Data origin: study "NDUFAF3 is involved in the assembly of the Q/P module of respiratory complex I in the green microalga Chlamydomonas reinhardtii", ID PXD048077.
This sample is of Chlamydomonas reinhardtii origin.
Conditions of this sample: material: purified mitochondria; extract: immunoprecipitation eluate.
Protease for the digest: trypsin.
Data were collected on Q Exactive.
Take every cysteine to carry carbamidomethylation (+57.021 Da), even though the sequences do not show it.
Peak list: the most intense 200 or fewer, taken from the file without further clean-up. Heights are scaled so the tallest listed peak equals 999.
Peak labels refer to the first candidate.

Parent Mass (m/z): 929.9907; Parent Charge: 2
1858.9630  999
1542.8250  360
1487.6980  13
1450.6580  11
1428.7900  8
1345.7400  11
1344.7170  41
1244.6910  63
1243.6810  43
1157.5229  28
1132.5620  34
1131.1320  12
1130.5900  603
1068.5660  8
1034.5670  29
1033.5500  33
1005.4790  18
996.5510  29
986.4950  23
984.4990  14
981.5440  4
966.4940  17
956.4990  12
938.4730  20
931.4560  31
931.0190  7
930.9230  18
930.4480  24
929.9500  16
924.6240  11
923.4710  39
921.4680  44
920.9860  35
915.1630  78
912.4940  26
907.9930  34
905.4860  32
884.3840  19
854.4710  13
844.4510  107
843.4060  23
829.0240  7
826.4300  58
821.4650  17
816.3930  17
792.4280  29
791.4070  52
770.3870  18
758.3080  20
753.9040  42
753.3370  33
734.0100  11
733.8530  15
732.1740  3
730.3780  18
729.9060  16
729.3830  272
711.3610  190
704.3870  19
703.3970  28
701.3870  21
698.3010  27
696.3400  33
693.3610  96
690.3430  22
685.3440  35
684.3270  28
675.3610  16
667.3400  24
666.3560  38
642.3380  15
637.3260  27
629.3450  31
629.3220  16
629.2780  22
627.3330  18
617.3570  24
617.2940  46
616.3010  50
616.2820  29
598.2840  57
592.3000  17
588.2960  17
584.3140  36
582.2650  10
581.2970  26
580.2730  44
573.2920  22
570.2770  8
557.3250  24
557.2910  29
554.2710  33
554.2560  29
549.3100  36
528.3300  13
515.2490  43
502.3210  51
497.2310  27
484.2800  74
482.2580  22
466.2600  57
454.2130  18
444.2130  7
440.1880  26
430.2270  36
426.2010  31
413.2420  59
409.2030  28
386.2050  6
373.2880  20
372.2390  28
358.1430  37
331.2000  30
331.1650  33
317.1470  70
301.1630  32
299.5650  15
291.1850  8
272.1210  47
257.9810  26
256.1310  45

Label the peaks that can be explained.
317.15 (b4); 373.29 (y3); 413.24 (internal PTTL); 497.23 (b6-H2O); 502.32 (y4); 515.25 (b6); 557.29 (y10-NH3++); 598.28 (b7-H2O); 616.30 (b7); 617.36 (y5); 629.28 (internal PEISSD); 701.39 (a8); 704.39 (y6); 711.36 (b8-H2O); 729.38 (b8); 791.41 (y7); 826.43 (b9); 920.99 (precursor-H2O++); 921.47 (precursor-NH3++); 1033.55 (y9); 1068.57 (b11); 1130.59 (y10); 1243.68 (y11); 1244.69 (y11 isotope); 1344.72 (y12); 1542.83 (y14); 1858.96 (precursor)

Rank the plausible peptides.
ATGSPTTLPEISSDELLK (very high)

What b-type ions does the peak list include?
b4, b6, b7, b8, b9 and b11.